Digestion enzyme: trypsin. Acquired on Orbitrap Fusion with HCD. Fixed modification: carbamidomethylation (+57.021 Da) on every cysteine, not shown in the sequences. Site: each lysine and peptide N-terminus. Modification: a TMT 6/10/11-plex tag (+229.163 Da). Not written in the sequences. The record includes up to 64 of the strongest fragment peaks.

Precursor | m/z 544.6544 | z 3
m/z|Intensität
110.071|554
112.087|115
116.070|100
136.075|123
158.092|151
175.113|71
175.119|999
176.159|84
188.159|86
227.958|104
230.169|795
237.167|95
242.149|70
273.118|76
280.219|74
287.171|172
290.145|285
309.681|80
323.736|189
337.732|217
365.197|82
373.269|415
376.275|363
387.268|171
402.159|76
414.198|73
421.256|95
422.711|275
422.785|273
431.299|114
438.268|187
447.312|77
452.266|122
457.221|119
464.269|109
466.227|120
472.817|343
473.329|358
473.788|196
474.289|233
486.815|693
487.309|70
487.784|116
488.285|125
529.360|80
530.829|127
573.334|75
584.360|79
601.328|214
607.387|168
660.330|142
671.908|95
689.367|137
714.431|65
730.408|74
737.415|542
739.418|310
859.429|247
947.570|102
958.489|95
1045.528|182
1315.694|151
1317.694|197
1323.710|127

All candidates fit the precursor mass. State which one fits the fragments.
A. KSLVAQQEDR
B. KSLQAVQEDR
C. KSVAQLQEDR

Result: C, KSVAQLQEDR. Per candidate, the matched b and y ions number 7 for A, 7 for B and 12 for C.

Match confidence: very high, 99%
Matched peaks: y1+ +R (175.119); y2+ +D (290.145); y5+ +LQE (660.330); y7+ +AQ (859.429); y8+ +V (958.489); y9+ +S (1045.528); b2++ +KS (337.732); b3++ +V (387.268); b4++ +A (422.785); b5++ +Q (486.815); b7++ +LQ (607.387); b8++ +E (671.908); y1-NH3+ (158.092); y2-NH3+ (273.118); y3-NH3+ (402.159); Imm-R-NH3 (112.087); intact tag (230.169)